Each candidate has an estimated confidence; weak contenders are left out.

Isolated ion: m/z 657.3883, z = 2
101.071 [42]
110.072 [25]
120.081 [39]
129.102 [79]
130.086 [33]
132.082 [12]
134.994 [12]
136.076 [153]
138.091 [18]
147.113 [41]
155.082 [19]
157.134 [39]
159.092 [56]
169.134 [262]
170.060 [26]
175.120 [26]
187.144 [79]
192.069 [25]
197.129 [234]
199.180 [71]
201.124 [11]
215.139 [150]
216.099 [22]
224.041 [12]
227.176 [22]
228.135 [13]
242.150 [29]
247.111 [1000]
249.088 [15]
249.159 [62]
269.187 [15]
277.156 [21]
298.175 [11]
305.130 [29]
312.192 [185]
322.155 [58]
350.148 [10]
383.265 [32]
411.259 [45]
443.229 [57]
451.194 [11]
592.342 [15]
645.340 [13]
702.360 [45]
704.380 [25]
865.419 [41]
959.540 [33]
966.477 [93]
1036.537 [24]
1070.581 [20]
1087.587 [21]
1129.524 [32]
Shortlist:
- ILQAAIEVISEK (prob. 90%)
Mods: none
Elemental formula: C59H104N14O19
Theoretical neutral mass: 1312.7602 Da
Error: +1.4 ppm
Backbone bonds with an ion: 4 of 11
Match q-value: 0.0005
Observed mass: 1312.762 Da
Ion assignments: 101.071 (imm Q) | 129.102 (y1-H2O) | 130.086 (y1-NH3) | 147.113 (y1) | 199.180 (a2) | 227.176 (b2) | 592.342 (y11-NH3++) | 704.380 (y6) | 959.540 (y9) | 1070.581 (y10-NH3) | 1087.587 (y10)

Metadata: Source organism: Bacillus subtilis subsp. subtilis str. 168. Conditions of this sample: strain: 168. The peptides result from digestion with trypsin. Measured on Q Exactive.